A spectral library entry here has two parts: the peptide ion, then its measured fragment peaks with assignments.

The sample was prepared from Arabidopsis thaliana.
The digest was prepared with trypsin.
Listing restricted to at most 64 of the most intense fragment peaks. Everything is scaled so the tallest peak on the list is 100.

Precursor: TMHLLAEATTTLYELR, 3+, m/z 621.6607
154.422 5
157.525 5
163.075 45
164.496 6
173.130 6
175.120 12 y1
177.111 7
187.144 5 internal-TL-CO
194.152 13
200.139 22
201.120 5
203.103 6 internal-TT
207.102 28
215.140 8 internal-TL
221.137 7
235.048 6
251.103 7
286.144 8
288.201 23 y2
295.154 9
308.179 7
313.432 6
325.153 7
355.884 8
370.154 24 b3
417.246 17 y3
434.223 13 b8++
476.251 10
483.239 17 b4
577.294 10
580.309 100 y4
587.308 10
596.321 18 b5
614.332 12
654.721 11
667.360 16 b6
693.392 56 y5
794.438 45 y6
867.443 14 b8
895.495 15 y7
Probability correct: 0.99

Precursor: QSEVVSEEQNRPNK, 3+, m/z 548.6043
147.113 5 y1
171.076 9
175.119 9
181.061 3
183.113 3
187.107 3 internal-VS
188.103 3 a2
189.087 10 internal-SE-CO
198.087 4 b2-H2O
199.071 13 b2-NH3
201.124 3 internal-EV-CO
217.082 11 internal-SE
229.118 3 internal-EV
258.109 4 internal-EQ
310.103 5
327.128 5 b3-H2O
328.113 16 b3-NH3
358.208 9 y3
363.166 3
369.708 3
381.176 4
382.779 3
399.188 11
426.197 19 b4-H2O
427.181 10 b4-NH3
434.228 4 y7-H2O++
443.231 15 y7++
460.668 4
474.192 4
482.746 11
498.787 8
499.248 4
503.687 3
508.254 4
519.678 4
525.264 15 b5-H2O
534.195 3
536.931 14
538.772 6
542.600 66 prec-H2O+++
551.267 100 y9++
592.295 5 y10-NH3++
594.284 2
600.801 96 y10++
618.318 4
628.354 17 y5
631.338 17
650.336 33 y11++
706.343 4 y12-NH3++
714.860 17 y12++
717.081 3
736.221 3
740.839 4 b13-NH3++
746.371 6
756.407 16 y6
758.880 10
843.385 4
850.428 3
868.431 4 y7-NH3
885.460 22 y7
909.424 8
966.441 3
1014.490 10 y8
1101.517 28 y9
Probability correct: 0.99

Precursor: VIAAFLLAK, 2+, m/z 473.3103
147.113 5 y1
152.591 4
155.106 3
160.076 5
185.151 5
185.166 83 a2
213.160 24 b2
218.150 7 y2
219.114 4 internal-AF
279.160 5
290.149 28 internal-AAF
331.234 12 y3
375.240 14
403.234 28 internal-IAAF
404.232 2
419.243 7
444.320 9 y4
488.326 8
516.315 13
591.391 11 y5
592.404 2
662.423 15 y6
733.459 100 y7
846.538 11 y8
Probability correct: 0.99

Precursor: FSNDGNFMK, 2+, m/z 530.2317
143.118 5
147.113 27 y1
157.134 5
159.091 4
161.092 2
162.091 16
171.113 17
173.129 3
175.118 7
185.128 12
185.165 4
190.338 2
199.180 17
201.122 2
203.102 3
205.082 4
207.112 61 a2
215.139 3
219.149 4
227.175 31
235.107 15 b2
253.155 3
270.181 3
278.154 12 y2
280.137 5
284.196 3
300.157 4
319.139 7 internal-GNF
326.244 16
401.141 4 internal-NDGN
425.220 14 y3
435.259 5
458.258 12
512.254 4
539.265 6 y4
596.284 41 y5
600.200 4
617.229 4 b6-H2O
622.328 4
679.005 4
711.312 23 y6
729.298 5
730.272 3
748.262 4
764.407 5
772.444 6
779.459 6
811.318 6
825.353 63 y7
877.357 5
894.355 6
895.358 18 y8-NH3
912.385 100 y8
922.388 5
Probability correct: 0.99